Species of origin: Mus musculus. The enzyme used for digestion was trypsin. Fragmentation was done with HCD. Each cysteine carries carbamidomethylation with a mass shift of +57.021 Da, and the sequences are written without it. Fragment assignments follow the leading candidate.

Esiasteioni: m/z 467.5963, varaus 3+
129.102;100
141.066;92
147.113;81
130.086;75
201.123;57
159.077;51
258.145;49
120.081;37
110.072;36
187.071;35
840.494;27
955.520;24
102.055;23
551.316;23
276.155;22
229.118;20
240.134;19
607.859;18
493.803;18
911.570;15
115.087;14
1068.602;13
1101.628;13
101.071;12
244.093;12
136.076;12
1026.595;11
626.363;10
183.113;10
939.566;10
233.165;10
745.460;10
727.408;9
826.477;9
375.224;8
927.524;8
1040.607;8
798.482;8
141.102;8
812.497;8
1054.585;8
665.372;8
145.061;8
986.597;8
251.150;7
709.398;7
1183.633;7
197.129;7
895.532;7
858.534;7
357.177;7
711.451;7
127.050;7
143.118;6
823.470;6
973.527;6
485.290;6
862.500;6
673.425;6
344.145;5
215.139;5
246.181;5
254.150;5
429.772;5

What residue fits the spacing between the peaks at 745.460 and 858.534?
The peaks are 113.074 apart, matching leucine or isoleucine (L/I) with residue mass 113.084.

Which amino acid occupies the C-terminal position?
Lysine, written K.

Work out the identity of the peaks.
imm Q 101.071
imm E 102.055
y1-18 129.102
y1-17 130.086
y1 147.113
a2 159.077
b2 187.071
y2-18 258.145
y2 276.155
DLD internal 344.145
LDQ internal 357.177
y3 375.224
y7^2 429.772
y8-17^2 485.290
y8^2 493.803
y9^2 551.316
y10^2 607.859
y11^2 665.372
y6 745.460
y7 858.534
y8 986.597
y9 1101.628

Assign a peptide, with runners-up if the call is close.
ADLDQLRLTVEK
Match confidence: 99%

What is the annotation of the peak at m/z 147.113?
The peak at m/z 147.113 is y1: the last residue (K), charge 1+.

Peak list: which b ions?
b2.